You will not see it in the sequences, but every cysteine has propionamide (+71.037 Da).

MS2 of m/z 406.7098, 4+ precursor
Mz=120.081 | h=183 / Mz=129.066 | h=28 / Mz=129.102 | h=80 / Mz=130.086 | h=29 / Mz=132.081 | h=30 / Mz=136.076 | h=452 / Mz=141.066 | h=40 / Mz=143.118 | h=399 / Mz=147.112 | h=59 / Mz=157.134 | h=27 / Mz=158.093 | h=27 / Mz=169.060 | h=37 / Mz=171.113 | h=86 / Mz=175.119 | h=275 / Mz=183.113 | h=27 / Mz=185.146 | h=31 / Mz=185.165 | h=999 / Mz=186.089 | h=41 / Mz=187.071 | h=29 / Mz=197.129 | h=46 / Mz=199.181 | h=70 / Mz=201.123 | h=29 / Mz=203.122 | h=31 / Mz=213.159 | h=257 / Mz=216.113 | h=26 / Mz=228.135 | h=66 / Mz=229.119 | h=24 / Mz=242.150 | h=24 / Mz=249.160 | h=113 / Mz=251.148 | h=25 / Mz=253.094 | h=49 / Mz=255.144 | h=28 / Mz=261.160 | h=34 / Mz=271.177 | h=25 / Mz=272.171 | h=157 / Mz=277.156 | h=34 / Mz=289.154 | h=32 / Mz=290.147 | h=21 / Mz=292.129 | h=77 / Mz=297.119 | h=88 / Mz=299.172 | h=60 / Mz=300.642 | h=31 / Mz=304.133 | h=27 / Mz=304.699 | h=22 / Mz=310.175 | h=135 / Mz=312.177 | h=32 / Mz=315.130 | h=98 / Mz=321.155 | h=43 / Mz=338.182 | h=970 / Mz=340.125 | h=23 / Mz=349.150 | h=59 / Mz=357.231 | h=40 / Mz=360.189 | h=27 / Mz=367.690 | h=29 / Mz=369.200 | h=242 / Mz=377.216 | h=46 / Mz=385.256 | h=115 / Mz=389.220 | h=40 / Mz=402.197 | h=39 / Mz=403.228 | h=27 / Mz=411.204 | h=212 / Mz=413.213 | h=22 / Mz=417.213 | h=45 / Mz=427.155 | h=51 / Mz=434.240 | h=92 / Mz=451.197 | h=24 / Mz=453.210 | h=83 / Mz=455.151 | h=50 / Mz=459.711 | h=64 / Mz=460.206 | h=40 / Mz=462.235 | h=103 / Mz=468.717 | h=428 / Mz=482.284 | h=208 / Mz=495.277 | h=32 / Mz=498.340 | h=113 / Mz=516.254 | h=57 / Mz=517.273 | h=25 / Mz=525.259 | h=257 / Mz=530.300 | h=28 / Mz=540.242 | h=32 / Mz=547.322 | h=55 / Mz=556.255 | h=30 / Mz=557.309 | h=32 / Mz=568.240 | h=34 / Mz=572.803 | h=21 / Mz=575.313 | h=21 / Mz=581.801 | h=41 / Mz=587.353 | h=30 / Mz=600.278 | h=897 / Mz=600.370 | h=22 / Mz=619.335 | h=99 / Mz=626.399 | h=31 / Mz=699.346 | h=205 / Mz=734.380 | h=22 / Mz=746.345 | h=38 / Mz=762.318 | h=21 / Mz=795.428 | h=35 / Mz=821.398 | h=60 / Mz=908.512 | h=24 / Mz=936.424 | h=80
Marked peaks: immonium Y 136.076 | y8^2 468.717 | a2 143.118 | y1 175.119 | y9^2 525.259 | y3 369.200 | y7^2 411.204 | y4 482.284 | y5^2 310.175 | b5 462.235 | a5 434.240 | b2 171.113 | internal SDHL 453.210 | y8 936.424 | internal GAY 292.129 | b3 228.135 | y8-H2O^2 459.711 | y7 821.398 | b4 299.172 | y9-H2O^2 516.254 | a6 547.322 | internal DSDH 455.151 | y10^2 581.801 | y8-NH3^2 460.206 | y7-H2O^2 402.197 | y2 312.177 | b6-H2O 557.309 | y6^2 367.690 | y1-NH3 158.093 | a4 271.177 | internal LGA 242.150 | internal SDH 340.125 | b6 575.313
Top candidate: GLGAYIIDSDHLGHR [0.99]
Mods: none
Elemental formula: C71H110N22O22
Explained intensity: 39%
Backbone bonds with an ion: 13 of 14
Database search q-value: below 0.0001
Protein match: Bifunctional coenzyme A synthase (COASY, E1BEL9)
Precursor neutral mass: 1622.810 Da
Order not fixed by the main ion series: G1-L2

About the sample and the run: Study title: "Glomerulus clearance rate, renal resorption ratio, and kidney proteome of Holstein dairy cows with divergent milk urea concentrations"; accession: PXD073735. Species: Bos taurus. Conditions of this sample: strain: German Holstein; material: kidney cortex and medulla; medium: total mixed ration, 15% crude protein. Enzyme: trypsin. The instrument was Q Exactive HF.